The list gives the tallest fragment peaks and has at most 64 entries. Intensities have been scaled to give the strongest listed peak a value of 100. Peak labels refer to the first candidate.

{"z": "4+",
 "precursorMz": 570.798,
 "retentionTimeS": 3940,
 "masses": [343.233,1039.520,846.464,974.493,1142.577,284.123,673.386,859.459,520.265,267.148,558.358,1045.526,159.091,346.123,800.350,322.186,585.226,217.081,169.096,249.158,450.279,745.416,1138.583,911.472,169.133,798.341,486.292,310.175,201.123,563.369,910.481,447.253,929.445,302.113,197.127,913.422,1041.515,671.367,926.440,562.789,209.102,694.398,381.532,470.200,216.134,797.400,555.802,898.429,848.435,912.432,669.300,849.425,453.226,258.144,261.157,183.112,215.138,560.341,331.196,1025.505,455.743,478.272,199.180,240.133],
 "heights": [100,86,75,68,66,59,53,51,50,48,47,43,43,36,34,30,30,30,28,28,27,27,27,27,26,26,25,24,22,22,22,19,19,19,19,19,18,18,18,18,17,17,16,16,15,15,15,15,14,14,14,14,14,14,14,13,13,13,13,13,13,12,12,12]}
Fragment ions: imm(W) (159.091), internal PA (169.096), internal VP-CO (169.133), internal VP (197.127), internal AH (209.102), internal SK (216.134), internal SE (217.081), internal PAD (284.123), internal DW (302.113), internal AHL (322.186), y3 (343.233), internal SEE (346.123), y10(3+) (381.532), b4 (450.279), internal AHLM (453.226), b8(2+) (455.743), internal PADW (470.200), b9(2+) (520.265), y5 (558.358), y10-H2O(2+) (562.789), b5 (563.369), internal PADWD (585.226), y6 (673.386), b6 (694.398), y7 (859.459), b8 (910.481), y8 (974.493), b9 (1039.520), y9 (1045.526), b10 (1138.583), y10 (1142.577)
What it could be:
1) LKAHLMSEEVPADWDSKPVK: near certain
Calculated mass: 2279.1620 Da
Share of listed intensity explained: 62%
Backbone bonds with an ion: 12 of 19
From protein: Protein disulfide-isomerase (MEDL_49254, A0A8S3TYR7)
Residues: 347-366
Taxon: Mytilus edulis
Measured neutral mass: 2279.163 Da
Stretches of unproven order: L1-H4, S7-E8, S16-K17, P18-K20

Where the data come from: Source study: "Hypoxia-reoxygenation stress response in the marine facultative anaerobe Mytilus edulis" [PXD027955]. The biological source of the sample is Mytilus edulis. Recorded for this sample: material: digestive gland mitochondria; extract: phosphoprotein enrichment; treatment: normoxic control. Cleavage enzyme: trypsin. The mass spectrometer was Q Exactive.